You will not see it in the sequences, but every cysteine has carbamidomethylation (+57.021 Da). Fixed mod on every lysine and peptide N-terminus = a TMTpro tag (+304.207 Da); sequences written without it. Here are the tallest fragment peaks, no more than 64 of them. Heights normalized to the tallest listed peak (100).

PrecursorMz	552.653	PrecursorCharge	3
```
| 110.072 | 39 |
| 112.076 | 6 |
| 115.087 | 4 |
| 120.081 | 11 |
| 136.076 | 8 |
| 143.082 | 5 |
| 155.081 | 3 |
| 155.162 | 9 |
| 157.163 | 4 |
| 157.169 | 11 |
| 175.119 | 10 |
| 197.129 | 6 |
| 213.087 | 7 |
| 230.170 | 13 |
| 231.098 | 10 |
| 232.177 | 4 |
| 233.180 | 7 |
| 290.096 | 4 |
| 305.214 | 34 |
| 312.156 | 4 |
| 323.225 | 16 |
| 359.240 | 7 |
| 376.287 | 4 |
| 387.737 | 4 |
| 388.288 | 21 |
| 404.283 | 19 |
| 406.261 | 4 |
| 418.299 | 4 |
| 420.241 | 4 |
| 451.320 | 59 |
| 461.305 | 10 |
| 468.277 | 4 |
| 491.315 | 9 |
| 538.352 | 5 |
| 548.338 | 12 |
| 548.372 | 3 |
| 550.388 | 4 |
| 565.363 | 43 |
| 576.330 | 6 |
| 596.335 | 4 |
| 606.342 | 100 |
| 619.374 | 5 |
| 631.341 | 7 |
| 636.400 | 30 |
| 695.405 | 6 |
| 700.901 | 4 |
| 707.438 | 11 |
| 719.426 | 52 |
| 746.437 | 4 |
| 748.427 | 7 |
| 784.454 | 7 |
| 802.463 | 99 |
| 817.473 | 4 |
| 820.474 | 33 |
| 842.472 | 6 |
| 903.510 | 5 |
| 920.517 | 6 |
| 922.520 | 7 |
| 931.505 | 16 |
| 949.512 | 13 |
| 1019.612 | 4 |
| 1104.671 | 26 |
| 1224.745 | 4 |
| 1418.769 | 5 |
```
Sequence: VSDLTQ(deam)AANK
Confidence: firm
Explained intensity: 63%
Cleavages seen: 9 of 9
From protein: Desmin (DES, A0A9F2KTA2)
Position in protein: 289-298
Species: Python bivittatus
Neutral mass: 1654.937 Da
Residues the ladder does not order: none
Annotation: 115.087 is int(AA-CO); 143.082 is int(AA); 213.087 is int(TQ(deam)-H2O); 231.098 is int(TQ(deam)); 305.214 is cleaved tag; 376.287 is a1; 404.283 is b1; 451.320 is y1; 491.315 is b2; 548.338 is y2-NH3; 565.363 is y2; 606.342 is b3; 619.374 is y3-NH3; 636.400 is y3; 707.438 is y4; 719.426 is b4; 802.463 is b5-H2O; 820.474 is b5; 931.505 is b6-H2O; 949.512 is b6

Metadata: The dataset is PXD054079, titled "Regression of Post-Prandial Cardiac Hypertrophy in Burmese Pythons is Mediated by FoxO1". Source species: Python bivittatus. Proteolysis: trypsin. The instrument in this experiment was Q Exactive HF-X. The peak lists were processed by MaxQuant, which moves fragments of known charge to their 1+ m/z.